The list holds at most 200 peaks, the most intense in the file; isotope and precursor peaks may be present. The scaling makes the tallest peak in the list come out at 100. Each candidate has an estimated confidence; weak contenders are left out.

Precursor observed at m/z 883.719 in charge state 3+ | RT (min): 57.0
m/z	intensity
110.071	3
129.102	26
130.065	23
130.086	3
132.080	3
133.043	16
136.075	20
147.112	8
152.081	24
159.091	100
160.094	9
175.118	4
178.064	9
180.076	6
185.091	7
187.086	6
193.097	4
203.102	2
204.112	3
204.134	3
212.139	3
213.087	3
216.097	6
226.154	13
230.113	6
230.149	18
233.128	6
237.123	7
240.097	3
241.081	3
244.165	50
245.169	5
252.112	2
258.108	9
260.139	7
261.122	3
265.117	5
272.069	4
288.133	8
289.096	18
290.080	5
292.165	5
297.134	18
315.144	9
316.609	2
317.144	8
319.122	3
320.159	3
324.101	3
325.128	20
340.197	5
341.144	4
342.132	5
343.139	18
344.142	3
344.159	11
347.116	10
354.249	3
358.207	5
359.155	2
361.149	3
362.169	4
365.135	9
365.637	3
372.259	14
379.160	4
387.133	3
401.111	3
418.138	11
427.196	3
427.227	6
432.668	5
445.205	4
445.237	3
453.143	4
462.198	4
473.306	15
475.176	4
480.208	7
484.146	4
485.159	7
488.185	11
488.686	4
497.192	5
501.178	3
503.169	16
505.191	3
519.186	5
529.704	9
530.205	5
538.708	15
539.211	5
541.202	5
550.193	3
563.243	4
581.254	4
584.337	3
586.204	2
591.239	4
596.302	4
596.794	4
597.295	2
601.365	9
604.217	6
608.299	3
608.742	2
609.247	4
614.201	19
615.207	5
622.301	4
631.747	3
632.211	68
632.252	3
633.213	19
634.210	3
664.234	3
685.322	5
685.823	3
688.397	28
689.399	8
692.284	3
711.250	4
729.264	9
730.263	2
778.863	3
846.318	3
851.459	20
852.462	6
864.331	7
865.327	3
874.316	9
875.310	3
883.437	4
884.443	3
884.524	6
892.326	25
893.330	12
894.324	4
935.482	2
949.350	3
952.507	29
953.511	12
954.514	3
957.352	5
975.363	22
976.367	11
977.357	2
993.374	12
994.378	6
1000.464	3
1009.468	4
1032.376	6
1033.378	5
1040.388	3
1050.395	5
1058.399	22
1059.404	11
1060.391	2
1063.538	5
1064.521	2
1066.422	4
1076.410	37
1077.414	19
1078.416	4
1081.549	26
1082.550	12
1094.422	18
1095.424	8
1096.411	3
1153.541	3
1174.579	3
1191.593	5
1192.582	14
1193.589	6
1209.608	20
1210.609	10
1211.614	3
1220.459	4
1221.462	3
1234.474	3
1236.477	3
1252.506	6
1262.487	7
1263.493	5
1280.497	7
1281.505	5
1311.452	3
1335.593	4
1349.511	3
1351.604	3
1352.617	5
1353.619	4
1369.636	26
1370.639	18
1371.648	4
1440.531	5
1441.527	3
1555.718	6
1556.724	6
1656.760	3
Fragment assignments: 110.071 = Imm-H | 129.102 = y1-18 | 130.086 = y1-17 | 133.043 = Imm-C(cam) | 136.075 = Imm-Y | 147.112 = y1 | 152.081 = a1 | 159.091 = Imm-W | 160.094 = Imm-W M+1 | 180.076 = b1 | 185.091 = int. TT-18 | 203.102 = int. TT | 212.139 = int. TK-18 | 216.097 = int. SQ | 226.154 = y2-18 | 230.113 = int. QT | 230.149 = int. TK | 233.128 = int. PY-28 | 237.123 = int. YT-28 | 240.097 = int. QE-18 | 244.165 = y2 | 245.169 = y2 M+1 | 258.108 = int. QE | 260.139 = int. TW-28 | 261.122 = int. PY | 265.117 = int. YT | 272.069 = int. C[Carbamidomethyl]E-18 | 288.133 = int. TW | 289.096 = int. C[Carbamidomethyl]Q | 290.080 = int. C[Carbamidomethyl]E | 315.144 = a2 | 316.609 = b4^2+ | 317.144 = int. SQT | 319.122 = int. WC[Carbamidomethyl]-28 | 324.101 = int. YC[Carbamidomethyl] | 325.128 = b2-18 | 340.197 = int. QTK-18 | 341.144 = int. QET-18 | 343.139 = b2 | 344.142 = b2 M+1 | 344.159 = int. PYT-18 | 347.116 = int. WC[Carbamidomethyl] | 354.249 = y3-18 | 358.207 = int. QTK | 359.155 = int. QET | 361.149 = int. YSQ-18 | 362.169 = int. PYT | 365.135 = b5^2+ | 365.637 = b5^2+ M+1 | 372.259 = y3 | 379.160 = int. YSQ | 387.133 = int. C[Carbamidomethyl]EP | 418.138 = int. C[Carbamidomethyl]QE | 445.237 = int. SQTK | 453.143 = int. YC[Carbamidomethyl]E | 473.306 = y4 | 475.176 = a3 | 480.208 = int. TYSQ | 485.159 = b3-18 | 488.185 = b7-18^2+ | 488.686 = b7-18^2+ M+1 | 497.192 = b7^2+ | 503.169 = b3 | 519.186 = int. C[Carbamidomethyl]QET | 538.708 = b8-18^2+ | 539.211 = b8-18^2+ M+1 | 550.193 = int. YC[Carbamidomethyl]EP | 584.337 = y5-17 | 596.302 = y10-18^2+ | 596.794 = y10-17^2+ | 597.295 = y10-17^2+ M+1 | 601.365 = y5 | 604.217 = a4 | 614.201 = b4-18 | 615.207 = b4-18 M+1 | 631.747 = b9-18^2+ | 632.211 = b4 | 632.252 = b9-18^2+ M+1 | 633.213 = b4 M+1 | 685.322 = y11^2+ | 685.823 = y11^2+ M+1 | 688.397 = y6 | 689.399 = y6 M+1 | 711.250 = b5-18 | 729.264 = b5 | 730.263 = b5 M+1 | 851.459 = y7 | 852.462 = y7 M+1 | 864.331 = a6 | 865.327 = a6 M+1 | 874.316 = b6-18 | 892.326 = b6 | 893.330 = b6 M+1 | 935.482 = y8-17 | 952.507 = y8 | 953.511 = y8 M+1 | 954.514 = y8 M+2 | 975.363 = b7-18 | 976.367 = b7-18 M+1 | 993.374 = b7 | 994.378 = b7 M+1 | 1000.464 = y16-18^2+ | 1009.468 = y16^2+ | 1063.538 = y9-18 | 1064.521 = y9-17 | 1066.422 = a8 | 1076.410 = b8-18 | 1077.414 = b8-18 M+1 | 1078.416 = b8-18 M+2 | 1081.549 = y9 | 1082.550 = y9 M+1 | 1094.422 = b8 | 1095.424 = b8 M+1 | 1191.593 = y10-18 | 1192.582 = y10-17 | 1193.589 = y10-17 M+1 | 1209.608 = y10 | 1210.609 = y10 M+1 | 1211.614 = y10 M+2 | 1252.506 = a9 | 1262.487 = b9-18 | 1263.493 = b9-18 M+1 | 1280.497 = b9 | 1281.505 = b9 M+1 | 1352.617 = y11-17 | 1353.619 = y11-17 M+1 | 1369.636 = y11 | 1370.639 = y11 M+1 | 1371.648 = y11 M+2 | 1440.531 = b10 | 1441.527 = b10 M+1 | 1555.718 = y12 | 1556.724 = y12 M+1 | 1656.760 = y13
Assignment: [Acetyl]-HYC[Carbamidomethyl]EPYTTWC[Carbamidomethyl]QETYSQTKPK
Reliability: very high
Other candidates: none
Modified residues: acetylation on the N-terminus, carbamidomethylation on C3 and carbamidomethylation on C10
Elemental formula: C117H165N29O38S2
Bond coverage: 19 of 19
Observed mass: 2648.135 Da
Residues the ladder does not order: none

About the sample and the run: The sample was obtained from Homo sapiens. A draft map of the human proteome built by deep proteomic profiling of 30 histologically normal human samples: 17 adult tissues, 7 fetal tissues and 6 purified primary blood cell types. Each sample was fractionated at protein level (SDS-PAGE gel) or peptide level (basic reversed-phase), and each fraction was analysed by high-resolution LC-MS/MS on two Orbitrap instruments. Conditions of this sample: clinical group: histologically normal; time: adult; material: heart; extract: SDS-PAGE gel protein fractionation; method: gel fractionation, LTQ Orbitrap Elite; fraction: 19. Enzyme: trypsin. Method used for fragmentation: HCD.